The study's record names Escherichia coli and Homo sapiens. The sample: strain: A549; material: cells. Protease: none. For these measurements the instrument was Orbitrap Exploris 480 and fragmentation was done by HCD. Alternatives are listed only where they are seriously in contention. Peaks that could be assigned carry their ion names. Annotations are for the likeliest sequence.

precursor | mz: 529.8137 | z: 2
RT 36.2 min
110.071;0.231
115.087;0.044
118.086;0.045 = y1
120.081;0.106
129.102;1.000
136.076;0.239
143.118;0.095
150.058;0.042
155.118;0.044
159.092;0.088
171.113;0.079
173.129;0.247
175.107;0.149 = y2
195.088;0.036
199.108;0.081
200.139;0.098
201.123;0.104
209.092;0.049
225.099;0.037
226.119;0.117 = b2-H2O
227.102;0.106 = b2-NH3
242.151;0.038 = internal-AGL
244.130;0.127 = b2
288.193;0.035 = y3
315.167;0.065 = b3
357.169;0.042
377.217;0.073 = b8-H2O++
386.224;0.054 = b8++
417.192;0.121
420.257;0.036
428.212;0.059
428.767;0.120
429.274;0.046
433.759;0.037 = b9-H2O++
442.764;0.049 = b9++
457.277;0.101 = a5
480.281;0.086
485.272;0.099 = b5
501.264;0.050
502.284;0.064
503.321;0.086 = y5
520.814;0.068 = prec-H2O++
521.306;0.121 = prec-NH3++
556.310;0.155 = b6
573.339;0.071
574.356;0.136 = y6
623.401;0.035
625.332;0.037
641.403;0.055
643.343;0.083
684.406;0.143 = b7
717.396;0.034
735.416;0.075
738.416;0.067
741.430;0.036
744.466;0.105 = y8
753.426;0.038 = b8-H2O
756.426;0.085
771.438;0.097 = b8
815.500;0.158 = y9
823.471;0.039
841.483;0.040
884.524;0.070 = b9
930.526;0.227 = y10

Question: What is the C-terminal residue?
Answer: V, that is, valine.

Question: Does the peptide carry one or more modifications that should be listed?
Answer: The answer is no.

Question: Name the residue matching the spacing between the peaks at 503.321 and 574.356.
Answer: The gap amounts to 71.035; the matching residue is alanine (A) at residue mass 71.037.

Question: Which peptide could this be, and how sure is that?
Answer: KDAGLAKSIGV [99%]

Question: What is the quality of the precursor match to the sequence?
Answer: Theory gives m/z 529.8139; the error is then -0.3 ppm.